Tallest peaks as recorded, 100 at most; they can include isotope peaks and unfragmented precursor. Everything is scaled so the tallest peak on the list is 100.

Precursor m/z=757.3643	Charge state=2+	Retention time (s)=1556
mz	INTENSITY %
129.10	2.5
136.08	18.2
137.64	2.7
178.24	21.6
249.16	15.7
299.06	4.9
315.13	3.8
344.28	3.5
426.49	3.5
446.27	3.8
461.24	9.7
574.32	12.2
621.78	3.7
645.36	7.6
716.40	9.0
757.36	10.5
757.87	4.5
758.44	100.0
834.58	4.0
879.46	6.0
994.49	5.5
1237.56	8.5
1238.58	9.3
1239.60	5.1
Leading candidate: YLDQDYAAQGELK
Reliability: 0.99
Not ruled out: none close
PTMs: none; Calculated mass: 1512.7096 Da; Precursor mass error: +2.9 ppm; Intensity explained: 39%; Bonds covered: 7 of 12; From protein: Uncharacterized protein (I4F81_002723, A0ACC3BQ75); Residues: 67-79; Measured neutral mass: 1512.714 Da
Matched peaks: 446.27 -> y_4; 574.32 -> y_5; 645.36 -> y_6; 716.40 -> y_7; 879.46 -> y_8; 994.49 -> y_9; 1237.56 -> y_11; 129.10 -> y_1-H2O; 249.16 -> a_2; 757.36 -> precursor++; 315.13 -> QGE internal; 136.08 -> Y immonium; 757.87 -> precursor++ 13C

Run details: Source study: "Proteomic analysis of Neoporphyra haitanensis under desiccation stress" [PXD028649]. Sample organism: Pyropia haitanensis. The study asks how the intertidal red alga Neoporphyra haitanensis responds at the protein level to desiccation and rehydration cycling. Thalli were air-dried to set relative water contents and then rehydrated. These runs compare fully hydrated thalli with thalli dried to 5% relative water content, using label-free proteomics. Recorded for this sample: material: thalli; treatment: hydrated (control). Proteins were subjected to digestion with trypsin. Instrument: Orbitrap Fusion Lumos; fragmentation: HCD.